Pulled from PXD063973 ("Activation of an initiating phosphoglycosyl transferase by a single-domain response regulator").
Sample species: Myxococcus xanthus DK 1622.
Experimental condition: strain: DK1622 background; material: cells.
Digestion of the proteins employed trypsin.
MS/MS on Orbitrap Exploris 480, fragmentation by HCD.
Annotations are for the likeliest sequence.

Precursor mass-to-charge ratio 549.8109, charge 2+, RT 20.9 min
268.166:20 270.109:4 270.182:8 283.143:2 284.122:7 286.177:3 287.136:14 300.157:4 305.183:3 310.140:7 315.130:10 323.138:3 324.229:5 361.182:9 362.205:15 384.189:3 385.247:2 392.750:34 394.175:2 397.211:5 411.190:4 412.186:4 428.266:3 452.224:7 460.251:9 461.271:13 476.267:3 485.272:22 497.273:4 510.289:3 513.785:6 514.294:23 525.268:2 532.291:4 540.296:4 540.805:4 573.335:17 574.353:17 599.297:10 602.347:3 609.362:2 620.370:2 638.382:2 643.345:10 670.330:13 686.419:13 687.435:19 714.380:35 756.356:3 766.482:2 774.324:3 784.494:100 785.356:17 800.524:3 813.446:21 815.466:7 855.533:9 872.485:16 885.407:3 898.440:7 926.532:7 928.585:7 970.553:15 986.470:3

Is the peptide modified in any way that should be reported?
Negative.

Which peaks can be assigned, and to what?
y3 +SAK	305.183
y4 +G	362.205
y5 +V	461.271
y6 +L	574.353
y7 +L	687.435
y8 +P	784.494
y8 2+	392.750
y9 +A	855.533
y9 2+	428.266
y10 +D	970.553
b4	315.130
b5 +P	412.186
b6 +L	525.268
y8-H2O	766.482
b5-H2O	394.175
a4	287.136
a5	384.189
a6	497.273
parent-H2O 2+	540.805
int. LVG	270.182
int. DAP	284.122
int. PLL	324.229
int. DAPL	397.211

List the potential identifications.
{"GADAPLLVGSAK": "99%"}

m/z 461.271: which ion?
m/z 461.271 is due to y5, that is, the last 5 residues (VGSAK), charge 1+.

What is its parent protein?
Polyketide synthase (MXAN_4292, Q1D4F6), residues 362 to 373.